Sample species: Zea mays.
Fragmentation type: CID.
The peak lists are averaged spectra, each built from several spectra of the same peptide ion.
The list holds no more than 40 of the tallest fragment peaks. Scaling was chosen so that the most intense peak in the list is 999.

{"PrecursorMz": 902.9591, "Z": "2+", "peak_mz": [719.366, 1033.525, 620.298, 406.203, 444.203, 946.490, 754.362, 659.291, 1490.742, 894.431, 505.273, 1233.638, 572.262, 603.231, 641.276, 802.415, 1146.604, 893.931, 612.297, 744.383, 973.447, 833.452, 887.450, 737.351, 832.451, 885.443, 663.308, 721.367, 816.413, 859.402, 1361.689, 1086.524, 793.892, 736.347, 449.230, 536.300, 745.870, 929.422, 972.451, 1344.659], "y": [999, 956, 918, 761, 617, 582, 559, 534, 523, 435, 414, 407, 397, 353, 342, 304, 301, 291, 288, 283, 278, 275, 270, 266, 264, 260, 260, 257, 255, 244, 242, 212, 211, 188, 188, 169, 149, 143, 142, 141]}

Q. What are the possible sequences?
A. NSIEQSLSNIVDVQMK
How sure: 0.99

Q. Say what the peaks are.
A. 406.20 y3 | 505.27 y4 | 620.30 y5 | 719.37 y6 | 832.45 y7 | 946.49 y8 | 1033.53 y9 | 1146.60 y10 | 1233.64 y11 | 1361.69 y12 | 1490.74 y13 | 745.87 y13++ | 802.42 y14++ | 444.20 b4 | 572.26 b5 | 659.29 b6 | 859.40 b8 | 973.45 b9 | 1086.52 b10 | 1344.66 y12-NH3 | 737.35 y13-NH3++ | 793.89 y14-NH3++ | 641.28 b6-H2O | 754.36 b7-H2O | 893.93 parent-H2O++ | 894.43 parent-NH3++ | 833.45 y7 M+1

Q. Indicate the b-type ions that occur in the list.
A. b4, b5, b6, b8, b9 and b10.

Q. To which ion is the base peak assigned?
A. The signal at m/z 719.366 corresponds to y6, namely the last 6 residues (VDVQMK), charge 1+.

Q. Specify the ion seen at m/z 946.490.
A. The peak at m/z 946.490 comes from y8, that is, the last 8 residues (NIVDVQMK), charge 1+.